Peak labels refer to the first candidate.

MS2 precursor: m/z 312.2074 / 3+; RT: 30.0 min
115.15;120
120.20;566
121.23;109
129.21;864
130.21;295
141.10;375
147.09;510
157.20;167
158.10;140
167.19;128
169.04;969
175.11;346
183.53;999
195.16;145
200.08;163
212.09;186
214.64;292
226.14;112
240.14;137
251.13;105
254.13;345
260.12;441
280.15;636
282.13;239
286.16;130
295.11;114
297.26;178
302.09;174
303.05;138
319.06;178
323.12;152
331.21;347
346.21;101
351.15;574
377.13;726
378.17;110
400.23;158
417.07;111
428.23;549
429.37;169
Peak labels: 147.09 y1 +K, 260.12 y2 +L, 331.21 y3 +A, 428.23 y4 +P, 214.64 y4++, 200.08 b2 +AK, 254.13 b5++ +PPI, 429.37 y4 isotope
Possible sequences:
1) AKPPIPALK (prob. 99%)
Modified residues: none
Formula: C45H79N11O10
Theoretical neutral mass: 933.6011 Da
Precursor error: -0.8 ppm
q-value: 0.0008

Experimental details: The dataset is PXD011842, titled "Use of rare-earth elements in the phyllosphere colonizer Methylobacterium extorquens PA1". The sample comes from Methylorubrum extorquens PA1. Sample conditions: strain: PA1; material: bacterial cells. The proteins were cleaved with trypsin. Spectra from Orbitrap Fusion, fragmentation method HCD. Expect fragment mass errors of up to 0.5 m/z.